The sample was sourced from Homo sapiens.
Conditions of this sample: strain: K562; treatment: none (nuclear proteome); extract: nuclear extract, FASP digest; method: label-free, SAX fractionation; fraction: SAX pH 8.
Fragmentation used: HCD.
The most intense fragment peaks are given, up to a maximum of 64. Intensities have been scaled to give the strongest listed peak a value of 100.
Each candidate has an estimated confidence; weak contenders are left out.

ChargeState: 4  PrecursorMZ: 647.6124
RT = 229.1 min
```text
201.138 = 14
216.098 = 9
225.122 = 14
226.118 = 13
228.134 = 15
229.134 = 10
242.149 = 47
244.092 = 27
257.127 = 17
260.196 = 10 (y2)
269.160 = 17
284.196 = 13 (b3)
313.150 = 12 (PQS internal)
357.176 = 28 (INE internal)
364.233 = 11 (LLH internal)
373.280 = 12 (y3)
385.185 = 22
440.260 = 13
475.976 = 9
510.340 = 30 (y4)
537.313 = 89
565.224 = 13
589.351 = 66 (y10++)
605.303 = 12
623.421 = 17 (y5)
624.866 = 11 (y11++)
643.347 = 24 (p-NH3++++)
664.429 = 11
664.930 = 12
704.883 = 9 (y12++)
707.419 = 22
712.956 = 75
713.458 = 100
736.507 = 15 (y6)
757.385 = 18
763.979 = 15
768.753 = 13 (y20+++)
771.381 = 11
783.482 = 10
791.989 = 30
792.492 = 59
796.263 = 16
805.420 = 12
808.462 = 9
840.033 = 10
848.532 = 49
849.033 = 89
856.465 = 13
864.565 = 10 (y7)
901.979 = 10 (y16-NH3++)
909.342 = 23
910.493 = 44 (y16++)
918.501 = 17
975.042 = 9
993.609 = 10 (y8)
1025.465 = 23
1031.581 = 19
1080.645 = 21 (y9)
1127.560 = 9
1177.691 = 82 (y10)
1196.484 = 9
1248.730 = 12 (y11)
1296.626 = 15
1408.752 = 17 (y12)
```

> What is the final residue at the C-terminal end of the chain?
K = lysine.

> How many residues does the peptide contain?
The peptide has 23 residues.

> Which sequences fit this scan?
GLINEIKPQSVC[Carbamidomethyl]APSEQLLHLIK, 0.99